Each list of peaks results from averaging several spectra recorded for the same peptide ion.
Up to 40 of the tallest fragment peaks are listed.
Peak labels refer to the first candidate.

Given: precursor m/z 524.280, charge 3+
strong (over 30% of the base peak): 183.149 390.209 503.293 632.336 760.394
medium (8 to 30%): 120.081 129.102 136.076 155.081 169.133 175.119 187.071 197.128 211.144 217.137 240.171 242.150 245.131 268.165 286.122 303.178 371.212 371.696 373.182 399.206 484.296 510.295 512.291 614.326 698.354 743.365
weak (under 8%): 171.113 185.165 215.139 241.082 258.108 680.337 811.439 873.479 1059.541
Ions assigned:
175.119 y1 +R
303.178 y2 +Q
390.209 y3 +S
503.293 y4 +L
632.336 y5 +E
760.394 y6 +Q
873.479 y7 +L
1059.541 y9 +GE
286.122 b3 +MGP
399.206 b4 +I
512.291 b5 +L
698.354 b7 +GE
811.439 b8 +L
373.182 y3-NH3
614.326 y5-H2O
743.365 y6-NH3
371.696 y6-H2O 2+
680.337 b7-H2O
371.212 a4
484.296 a5
155.081 internal GP
171.113 internal LG
183.149 internal PI-CO
187.071 internal GE
211.144 internal PI
242.150 internal LQ
258.108 internal QE
268.165 internal GPI
510.295 internal PILGE
Sequence: MGPILGELQELSQR, high
Modified residues: none
Calculated monoisotopic mass: 1569.8185 Da
Explained intensity: 86%
Order taken from the database: M1-P3, G6-E7

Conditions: Derived from Escherichia coli. Fragment ions were generated by HCD.